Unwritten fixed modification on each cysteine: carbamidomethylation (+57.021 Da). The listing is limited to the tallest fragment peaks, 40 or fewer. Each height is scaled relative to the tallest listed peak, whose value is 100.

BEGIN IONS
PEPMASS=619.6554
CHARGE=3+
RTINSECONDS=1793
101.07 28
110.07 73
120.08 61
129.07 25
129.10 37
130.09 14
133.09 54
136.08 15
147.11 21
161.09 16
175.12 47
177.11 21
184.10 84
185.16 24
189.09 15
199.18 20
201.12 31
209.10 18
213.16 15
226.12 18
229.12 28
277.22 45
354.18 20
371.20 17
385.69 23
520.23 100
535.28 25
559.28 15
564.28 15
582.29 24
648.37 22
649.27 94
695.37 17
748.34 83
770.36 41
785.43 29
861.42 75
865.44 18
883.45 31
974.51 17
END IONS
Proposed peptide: TSPQQK[Succinyl]LIIVEGCQR
Chance of being right: 99%
Monoisotopic mass: 1855.9462 Da
Error: -1.0 ppm
Matched intensity: 56%
Bonds covered: 8 of 14
Peak assignments: y1 175.12, y4 520.23, y5 649.27, y6 748.34, y7 861.42, y8 974.51, b2 189.09, b6 770.36, b6++ 385.69, b7 883.45, b7-H2O 865.44, a2 161.09, int(IV-CO) 185.16, int(VE-CO) 201.12, int(IV) 213.16, int(PQ) 226.12, int(VE) 229.12, int(PQQ) 354.18, int(PQQK[Succinyl]) 582.29, int(PQQK[Succinyl]L) 695.37, imm. Q 101.07

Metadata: Species of origin: Mus musculus. Proteins were digested with trypsin. Fragmentation: HCD; instrument: Q Exactive HF.